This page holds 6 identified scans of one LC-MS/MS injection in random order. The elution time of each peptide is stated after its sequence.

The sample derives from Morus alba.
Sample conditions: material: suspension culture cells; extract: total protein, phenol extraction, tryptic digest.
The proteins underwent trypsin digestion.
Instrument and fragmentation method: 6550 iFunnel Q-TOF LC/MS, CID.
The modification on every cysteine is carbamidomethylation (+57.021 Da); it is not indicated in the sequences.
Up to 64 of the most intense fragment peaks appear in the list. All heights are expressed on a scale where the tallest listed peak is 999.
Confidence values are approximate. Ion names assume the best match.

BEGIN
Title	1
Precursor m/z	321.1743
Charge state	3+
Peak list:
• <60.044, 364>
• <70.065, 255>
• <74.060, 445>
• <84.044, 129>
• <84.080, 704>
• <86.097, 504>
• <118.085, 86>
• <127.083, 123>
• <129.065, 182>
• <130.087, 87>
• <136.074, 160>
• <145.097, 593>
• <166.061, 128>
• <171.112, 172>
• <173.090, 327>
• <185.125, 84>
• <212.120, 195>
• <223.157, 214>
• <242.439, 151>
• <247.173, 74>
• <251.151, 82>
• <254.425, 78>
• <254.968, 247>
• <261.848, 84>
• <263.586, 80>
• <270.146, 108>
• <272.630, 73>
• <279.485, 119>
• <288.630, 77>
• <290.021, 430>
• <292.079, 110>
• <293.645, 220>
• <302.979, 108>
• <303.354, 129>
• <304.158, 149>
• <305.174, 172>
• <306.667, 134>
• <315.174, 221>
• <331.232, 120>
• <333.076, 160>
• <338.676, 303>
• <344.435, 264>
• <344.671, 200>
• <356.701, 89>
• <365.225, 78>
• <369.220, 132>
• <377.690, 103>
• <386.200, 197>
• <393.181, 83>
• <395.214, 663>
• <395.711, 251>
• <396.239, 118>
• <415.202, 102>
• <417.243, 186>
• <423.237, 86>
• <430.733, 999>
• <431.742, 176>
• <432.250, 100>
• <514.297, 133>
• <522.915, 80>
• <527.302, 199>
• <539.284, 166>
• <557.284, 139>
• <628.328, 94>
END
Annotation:
- 74.06: y1++
- 539.28: y5+
- 270.15: y5++
- 338.68: y6++
- 395.21: y7++
- 430.73: y8++
- 173.09: b2+
- 423.24: b4+
- 212.12: b4++
- 130.09: y1-NH3+
- 145.10: a2+
- 315.17: parent-H2O+++
- 60.04: immonium S
- 84.08: immonium K-NH3
- 86.10: immonium L/I
- 136.07: immonium Y
First choice: TALHYAASK
Confidence: 0.90
Other contenders: -
Recorded at 12.8 min

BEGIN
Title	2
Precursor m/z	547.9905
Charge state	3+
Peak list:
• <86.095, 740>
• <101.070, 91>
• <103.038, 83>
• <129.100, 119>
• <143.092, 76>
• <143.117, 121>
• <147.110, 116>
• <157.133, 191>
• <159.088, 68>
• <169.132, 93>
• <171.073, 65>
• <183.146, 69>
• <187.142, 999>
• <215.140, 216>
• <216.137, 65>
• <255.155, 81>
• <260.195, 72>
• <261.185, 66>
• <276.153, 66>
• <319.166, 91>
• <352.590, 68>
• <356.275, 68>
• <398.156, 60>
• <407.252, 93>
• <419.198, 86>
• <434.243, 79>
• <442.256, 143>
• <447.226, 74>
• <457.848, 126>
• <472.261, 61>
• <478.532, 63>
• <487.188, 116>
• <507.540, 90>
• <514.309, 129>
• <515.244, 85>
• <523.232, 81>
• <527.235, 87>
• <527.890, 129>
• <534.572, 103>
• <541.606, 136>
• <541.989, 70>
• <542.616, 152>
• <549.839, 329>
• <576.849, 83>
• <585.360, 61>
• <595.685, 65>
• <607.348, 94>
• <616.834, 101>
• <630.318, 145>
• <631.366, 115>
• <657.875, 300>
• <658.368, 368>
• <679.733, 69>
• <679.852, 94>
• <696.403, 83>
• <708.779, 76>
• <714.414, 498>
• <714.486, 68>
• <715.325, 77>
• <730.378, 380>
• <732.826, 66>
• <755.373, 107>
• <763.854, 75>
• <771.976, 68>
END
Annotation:
- 147.11: y1+
- 276.15: y2+
- 585.36: y5+
- 549.84: y9++
- 607.35: y10++
- 657.88: y11++
- 714.41: y12++
- 514.31: y13+++
- 215.14: b2+
- 187.14: a2+
- 541.99: parent-H2O+++
- 86.10: immonium L/I
First choice: TLLTDPIFRPLVEK
Confidence: 0.99
Other contenders: -
Recorded at 85.3 min

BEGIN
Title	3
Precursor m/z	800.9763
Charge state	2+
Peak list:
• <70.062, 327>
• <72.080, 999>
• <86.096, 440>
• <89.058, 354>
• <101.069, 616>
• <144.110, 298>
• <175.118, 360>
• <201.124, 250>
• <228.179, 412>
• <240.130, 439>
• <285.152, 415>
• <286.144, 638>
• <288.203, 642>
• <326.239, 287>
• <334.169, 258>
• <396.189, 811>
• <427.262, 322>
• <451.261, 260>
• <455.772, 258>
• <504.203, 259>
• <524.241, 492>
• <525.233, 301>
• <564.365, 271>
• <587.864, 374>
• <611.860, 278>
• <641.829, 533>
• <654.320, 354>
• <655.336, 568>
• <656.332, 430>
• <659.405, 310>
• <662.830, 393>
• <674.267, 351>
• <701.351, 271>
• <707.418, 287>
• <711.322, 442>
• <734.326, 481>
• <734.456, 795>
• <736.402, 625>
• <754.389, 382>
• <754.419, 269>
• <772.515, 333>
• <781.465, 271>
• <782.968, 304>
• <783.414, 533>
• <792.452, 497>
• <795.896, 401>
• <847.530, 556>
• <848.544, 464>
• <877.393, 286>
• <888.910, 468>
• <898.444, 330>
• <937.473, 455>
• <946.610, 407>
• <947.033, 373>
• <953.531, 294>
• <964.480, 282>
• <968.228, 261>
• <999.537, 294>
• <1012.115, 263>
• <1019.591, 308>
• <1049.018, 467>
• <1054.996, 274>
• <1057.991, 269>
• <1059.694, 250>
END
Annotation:
- 175.12: y1+
- 288.20: y2+
- 734.46: y6+
- 847.53: y7+
- 946.61: y8+
- 1059.69: y9+
- 286.14: b3+
- 655.34: b6+
- 754.42: b7+
- 396.19: b4-H2O+
- 524.24: b5-H2O+
- 525.23: b5-NH3+
- 736.40: b7-H2O+
- 1019.59: b10-H2O+
- 792.45: parent-NH3++
- 72.08: immonium V
- 86.10: immonium L/I
First choice: EGVQQLVLGLYIIR
Confidence: 0.99
Other contenders: -
Recorded at 106.3 min

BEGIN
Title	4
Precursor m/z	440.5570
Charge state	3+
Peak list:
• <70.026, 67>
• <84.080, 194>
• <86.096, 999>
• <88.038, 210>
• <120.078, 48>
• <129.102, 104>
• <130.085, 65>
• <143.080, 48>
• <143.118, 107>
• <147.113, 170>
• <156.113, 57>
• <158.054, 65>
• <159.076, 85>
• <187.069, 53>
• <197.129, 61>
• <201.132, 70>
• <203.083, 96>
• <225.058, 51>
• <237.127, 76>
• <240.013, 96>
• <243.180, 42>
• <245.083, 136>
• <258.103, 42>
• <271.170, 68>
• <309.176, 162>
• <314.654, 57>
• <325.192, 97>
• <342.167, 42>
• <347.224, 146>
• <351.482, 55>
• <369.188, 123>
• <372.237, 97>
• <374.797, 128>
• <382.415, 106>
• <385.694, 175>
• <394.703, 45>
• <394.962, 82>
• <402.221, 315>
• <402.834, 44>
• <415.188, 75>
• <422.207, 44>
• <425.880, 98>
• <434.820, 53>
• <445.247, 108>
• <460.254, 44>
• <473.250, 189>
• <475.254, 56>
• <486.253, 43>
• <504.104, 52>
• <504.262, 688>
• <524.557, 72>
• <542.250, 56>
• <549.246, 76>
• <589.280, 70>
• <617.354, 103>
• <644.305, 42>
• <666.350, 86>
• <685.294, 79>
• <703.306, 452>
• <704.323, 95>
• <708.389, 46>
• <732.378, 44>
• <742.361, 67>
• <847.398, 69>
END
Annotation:
- 147.11: y1+
- 504.26: y4+
- 617.35: y5+
- 309.18: y5++
- 732.38: y6+
- 847.40: y7+
- 402.22: b4+
- 473.25: b5+
- 237.13: b5++
- 703.31: b7+
- 129.10: y1-H2O+
- 130.09: y1-NH3+
- 486.25: y4-H2O+
- 685.29: b7-H2O+
- 143.08: int. AA
- 159.08: int. AD-CO
- 187.07: int. AD
- 203.08: int. AM
- 84.08: immonium K-NH3
- 86.10: immonium L/I
- 88.04: immonium D
First choice: KAMAADDIDEIK
Confidence: 0.99
Other contenders: -
Recorded at 36.1 min

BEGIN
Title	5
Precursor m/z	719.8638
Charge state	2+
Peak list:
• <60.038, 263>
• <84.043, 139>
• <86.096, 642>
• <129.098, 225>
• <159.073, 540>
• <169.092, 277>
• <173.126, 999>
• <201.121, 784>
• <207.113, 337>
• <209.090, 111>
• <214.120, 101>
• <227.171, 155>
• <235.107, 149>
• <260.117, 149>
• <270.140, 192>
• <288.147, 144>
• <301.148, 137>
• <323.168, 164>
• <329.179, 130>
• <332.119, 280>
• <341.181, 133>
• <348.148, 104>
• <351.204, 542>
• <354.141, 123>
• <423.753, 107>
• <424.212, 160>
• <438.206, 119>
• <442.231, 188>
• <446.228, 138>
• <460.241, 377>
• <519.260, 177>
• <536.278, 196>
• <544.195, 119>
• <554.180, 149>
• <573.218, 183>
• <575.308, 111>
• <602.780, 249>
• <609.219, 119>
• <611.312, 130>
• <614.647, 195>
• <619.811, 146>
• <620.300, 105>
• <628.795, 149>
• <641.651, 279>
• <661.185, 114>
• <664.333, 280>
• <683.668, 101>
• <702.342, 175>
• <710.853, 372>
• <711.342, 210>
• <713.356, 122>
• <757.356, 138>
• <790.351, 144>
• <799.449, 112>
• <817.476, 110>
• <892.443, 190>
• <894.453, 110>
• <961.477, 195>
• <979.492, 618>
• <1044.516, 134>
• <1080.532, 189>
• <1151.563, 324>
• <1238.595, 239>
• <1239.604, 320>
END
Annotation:
- 351.20: y3+
- 536.28: y5+
- 664.33: y6+
- 892.44: y8+
- 979.49: y9+
- 1080.53: y10+
- 1151.56: y11+
- 1238.60: y12+
- 619.81: y12++
- 201.12: b2+
- 460.24: b5+
- 519.26: y5-NH3+
- 961.48: y9-H2O+
- 270.14: b3-H2O+
- 341.18: b4-H2O+
- 442.23: b5-H2O+
- 173.13: a2+
- 710.85: parent-H2O++
- 711.34: parent-NH3++
- 84.04: immonium Q-NH3
- 86.10: immonium L/I
- 1239.60: y12+ 13C
First choice: SLSATSDLQNAGFK
Confidence: 0.99
Other contenders: -
Recorded at 50.1 min

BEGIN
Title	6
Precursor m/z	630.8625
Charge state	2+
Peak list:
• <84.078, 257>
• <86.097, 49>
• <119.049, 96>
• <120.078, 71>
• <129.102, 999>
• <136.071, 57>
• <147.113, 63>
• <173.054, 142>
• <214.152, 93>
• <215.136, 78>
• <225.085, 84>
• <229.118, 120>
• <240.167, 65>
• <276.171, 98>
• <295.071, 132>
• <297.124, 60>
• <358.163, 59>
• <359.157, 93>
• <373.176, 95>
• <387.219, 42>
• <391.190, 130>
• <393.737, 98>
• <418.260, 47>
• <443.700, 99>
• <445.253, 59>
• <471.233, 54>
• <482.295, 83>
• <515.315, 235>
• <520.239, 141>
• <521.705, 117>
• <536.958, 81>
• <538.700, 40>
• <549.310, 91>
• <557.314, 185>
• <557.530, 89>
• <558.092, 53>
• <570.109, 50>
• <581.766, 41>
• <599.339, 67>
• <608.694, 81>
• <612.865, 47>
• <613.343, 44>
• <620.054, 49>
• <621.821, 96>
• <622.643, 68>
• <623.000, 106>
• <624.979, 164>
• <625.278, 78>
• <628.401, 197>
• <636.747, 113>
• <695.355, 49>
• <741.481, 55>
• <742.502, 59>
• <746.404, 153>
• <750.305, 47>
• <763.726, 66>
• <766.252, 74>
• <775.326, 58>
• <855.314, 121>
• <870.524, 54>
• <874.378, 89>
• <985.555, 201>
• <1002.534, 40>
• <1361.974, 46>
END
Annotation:
- 147.11: y1+
- 418.26: y4+
- 515.32: y5+
- 628.40: y6+
- 741.48: y7+
- 870.52: y8+
- 985.56: y9+
- 276.17: b2+
- 520.24: b4+
- 746.40: b6+
- 129.10: y1-H2O+
- 86.10: immonium L/I
- 120.08: immonium F
First choice: FKDEIIPVATK
Confidence: 0.99
Other contenders: -
Recorded at 49.2 min